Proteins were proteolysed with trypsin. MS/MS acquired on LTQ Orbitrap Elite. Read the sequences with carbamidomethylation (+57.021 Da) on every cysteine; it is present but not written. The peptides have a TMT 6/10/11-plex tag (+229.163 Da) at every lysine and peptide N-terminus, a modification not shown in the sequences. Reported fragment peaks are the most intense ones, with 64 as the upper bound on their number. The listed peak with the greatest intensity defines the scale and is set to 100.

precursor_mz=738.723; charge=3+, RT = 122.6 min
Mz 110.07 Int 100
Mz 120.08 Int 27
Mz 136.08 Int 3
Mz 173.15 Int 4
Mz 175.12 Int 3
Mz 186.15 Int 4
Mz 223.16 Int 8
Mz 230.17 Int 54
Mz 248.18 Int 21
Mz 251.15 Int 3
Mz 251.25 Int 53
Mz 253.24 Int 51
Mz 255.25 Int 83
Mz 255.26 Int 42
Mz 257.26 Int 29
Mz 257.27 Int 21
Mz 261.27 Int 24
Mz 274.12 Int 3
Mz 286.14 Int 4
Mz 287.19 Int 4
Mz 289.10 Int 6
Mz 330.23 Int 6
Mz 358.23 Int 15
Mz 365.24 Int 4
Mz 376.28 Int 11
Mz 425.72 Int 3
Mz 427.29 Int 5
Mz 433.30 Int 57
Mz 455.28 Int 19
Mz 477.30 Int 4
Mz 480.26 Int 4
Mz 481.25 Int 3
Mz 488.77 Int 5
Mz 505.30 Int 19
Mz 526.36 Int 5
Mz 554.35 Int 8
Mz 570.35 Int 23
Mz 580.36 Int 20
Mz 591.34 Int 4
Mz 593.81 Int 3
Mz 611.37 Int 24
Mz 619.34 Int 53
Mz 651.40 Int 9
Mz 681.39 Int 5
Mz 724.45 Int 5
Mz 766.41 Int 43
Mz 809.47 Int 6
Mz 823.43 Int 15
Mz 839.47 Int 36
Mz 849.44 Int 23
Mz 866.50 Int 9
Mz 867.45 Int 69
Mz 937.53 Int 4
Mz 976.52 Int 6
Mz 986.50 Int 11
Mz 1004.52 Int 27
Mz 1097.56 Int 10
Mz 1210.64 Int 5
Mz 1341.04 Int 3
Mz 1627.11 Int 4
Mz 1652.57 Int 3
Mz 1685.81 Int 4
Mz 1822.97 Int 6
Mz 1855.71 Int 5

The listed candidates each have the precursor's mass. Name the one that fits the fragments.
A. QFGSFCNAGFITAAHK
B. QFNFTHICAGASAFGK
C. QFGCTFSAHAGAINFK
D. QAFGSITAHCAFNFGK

QFNFTHICAGASAFGK, option B.

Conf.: confident, 99%
Assignments:
110.07  immonium H
867.45  b5
433.30  y2
230.17  intact tag
619.34  b3
766.41  b4
120.08  immonium F
1004.52  b6
849.44  b5-18
580.36  y3
505.30  b2
358.23  b1
376.28  y1
986.50  b6-18
1097.56  y9
651.40  y4
866.50  y7
223.16  int. HI-28
976.52  a6
289.10  int. CAG
330.23  a1
809.47  y6
1210.64  y10
937.53  y8
477.30  a2
591.34  a3
274.12  int. IC
251.15  int. HI